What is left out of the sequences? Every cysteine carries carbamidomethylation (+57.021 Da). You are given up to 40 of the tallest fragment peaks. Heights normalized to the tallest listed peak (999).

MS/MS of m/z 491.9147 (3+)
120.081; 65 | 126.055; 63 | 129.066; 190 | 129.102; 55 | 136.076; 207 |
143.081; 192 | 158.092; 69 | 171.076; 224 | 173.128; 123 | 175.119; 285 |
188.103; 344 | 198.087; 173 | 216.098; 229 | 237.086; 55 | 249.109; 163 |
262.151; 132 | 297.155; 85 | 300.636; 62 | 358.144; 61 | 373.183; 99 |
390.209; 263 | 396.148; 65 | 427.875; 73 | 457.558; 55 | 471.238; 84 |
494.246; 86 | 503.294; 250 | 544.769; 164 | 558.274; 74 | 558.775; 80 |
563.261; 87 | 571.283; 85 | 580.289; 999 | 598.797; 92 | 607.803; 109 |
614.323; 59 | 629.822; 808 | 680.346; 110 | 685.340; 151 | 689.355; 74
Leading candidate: NTVATYLGEIQSR with a sodium ion in place of a proton (+21.982 Da); the site is not settled
Est. probability: 90%
Organism: Salmo salar
Annotated peaks:
- 175.119: y1+
- 262.151: y2+
- 390.209: y3+
- 503.294: y4+
- 494.246: y8++
- 544.769: y9++
- 580.289: y10++
- 629.822: y11++
- 680.346: y12++
- 216.098: b2+
- 158.092: y1-NH3+
- 373.183: y3-NH3+
- 571.283: y10-H2O++
- 198.087: b2-H2O+
- 297.155: b3-H2O+
- 188.103: a2+
- 136.076: imm(Y)

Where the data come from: The sample material stems from Salmo salar. Conditions of this sample: material: blood serum. For digestion, trypsin was used. MS/MS on Q Exactive, fragmentation by HCD.